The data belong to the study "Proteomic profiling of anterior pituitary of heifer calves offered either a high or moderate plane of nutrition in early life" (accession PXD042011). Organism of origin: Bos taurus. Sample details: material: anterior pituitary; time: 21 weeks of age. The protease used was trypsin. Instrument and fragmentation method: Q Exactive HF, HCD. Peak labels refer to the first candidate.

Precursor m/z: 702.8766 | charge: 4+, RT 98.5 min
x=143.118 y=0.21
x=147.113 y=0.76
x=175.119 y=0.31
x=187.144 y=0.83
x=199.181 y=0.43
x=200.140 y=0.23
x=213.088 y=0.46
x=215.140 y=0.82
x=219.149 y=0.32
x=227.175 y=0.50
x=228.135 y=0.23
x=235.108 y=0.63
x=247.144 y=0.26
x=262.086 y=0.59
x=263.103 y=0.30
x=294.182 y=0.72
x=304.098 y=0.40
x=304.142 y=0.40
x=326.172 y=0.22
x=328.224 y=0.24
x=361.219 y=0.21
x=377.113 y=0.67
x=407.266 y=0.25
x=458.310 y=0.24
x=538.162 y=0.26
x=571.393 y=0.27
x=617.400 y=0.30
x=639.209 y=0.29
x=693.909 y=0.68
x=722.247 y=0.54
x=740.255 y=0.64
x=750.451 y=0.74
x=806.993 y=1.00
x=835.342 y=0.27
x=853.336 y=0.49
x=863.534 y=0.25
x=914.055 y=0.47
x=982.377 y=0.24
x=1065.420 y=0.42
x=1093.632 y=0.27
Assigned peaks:
ion	m/z
y1	147.113
y2	294.182
y3	407.266
y5	617.400
y12++	693.909
y13++	750.451
y14++	806.993
y15++	863.534
y16++	914.055
b2	262.086
b3	377.113
b5	639.209
b6	740.255
b7	853.336
b8	982.377
b6-H2O	722.247
b9-H2O	1065.420
int(TL-CO)	187.144
int(LL-CO)	199.181
int(TL)	215.140
int(LL)	227.175
int(DF-CO)	235.108
int(DF)	263.103
int(TLL)	328.224
int(C[Carbamidomethyl]DFD)	538.162
Suggested sequence: TC[Carbamidomethyl]DFDTLETLLLTASERPKPLLFK (confident)
Precursor error: -0.2 ppm | Protein: UDP-glucose ceramide glucosyltransferase-like 1 (UGGT1, A0AAA9TE87) | Residues: 158-181 | Neutral mass: 2807.477 Da | Order not fixed by the main ion series: T1-C2, F4-D5, T13-K19, P20-L21